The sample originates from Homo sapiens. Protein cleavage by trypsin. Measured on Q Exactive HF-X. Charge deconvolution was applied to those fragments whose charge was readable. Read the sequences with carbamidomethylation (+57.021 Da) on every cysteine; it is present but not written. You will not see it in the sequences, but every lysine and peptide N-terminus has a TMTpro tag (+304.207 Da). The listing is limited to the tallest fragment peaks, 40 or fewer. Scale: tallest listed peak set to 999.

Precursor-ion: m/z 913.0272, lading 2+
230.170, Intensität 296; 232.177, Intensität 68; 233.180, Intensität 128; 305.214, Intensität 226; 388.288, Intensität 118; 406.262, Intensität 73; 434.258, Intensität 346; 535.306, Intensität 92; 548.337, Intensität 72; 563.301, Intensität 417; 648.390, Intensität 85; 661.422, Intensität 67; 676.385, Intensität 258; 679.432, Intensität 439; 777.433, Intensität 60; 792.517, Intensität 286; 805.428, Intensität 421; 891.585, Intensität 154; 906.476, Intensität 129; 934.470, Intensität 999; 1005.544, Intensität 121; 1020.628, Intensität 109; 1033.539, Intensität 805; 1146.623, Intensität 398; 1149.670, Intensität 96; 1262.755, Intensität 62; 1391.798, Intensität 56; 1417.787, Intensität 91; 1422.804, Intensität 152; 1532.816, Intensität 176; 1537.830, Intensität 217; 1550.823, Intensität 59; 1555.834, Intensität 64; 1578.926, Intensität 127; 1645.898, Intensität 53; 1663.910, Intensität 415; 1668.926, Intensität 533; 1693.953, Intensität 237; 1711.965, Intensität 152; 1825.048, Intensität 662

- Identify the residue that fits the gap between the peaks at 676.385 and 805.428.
  Difference 129.043, in line with glutamate (E) (residue mass 129.043).

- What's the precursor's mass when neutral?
  The neutral mass is 1824.040 Da, from (m/z − 1.00728) × 2.

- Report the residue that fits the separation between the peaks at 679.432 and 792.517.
  The gap is 113.085, which matches leucine or isoleucine (L/I), residue mass 113.084.

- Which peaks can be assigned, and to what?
  y3 679.432 | y4 792.517 | y5 891.585 | y6 1020.628 | y7 1149.670 | y8 1262.755 | y9 1391.798 | b1 434.258 | b2 563.301 | b3 676.385 | b4 805.428 | b5 934.470 | b6 1033.539 | b7 1146.623 | b8 1578.926 | b9 1693.953 | y3-H2O 661.422 | a1 406.262 | a2 535.306 | a3 648.390 | a4 777.433 | a5 906.476 | a6 1005.544 | prec 1825.048 | internal-KD 548.337 | cleaved tag 305.214

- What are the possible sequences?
  EELEEVIKDI (99%)

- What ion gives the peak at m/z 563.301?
  It is b2 at m/z 563.301: the first 2 residues (EE), charge 1+.

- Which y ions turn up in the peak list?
  y3, y4, y5, y6, y7, y8 and y9.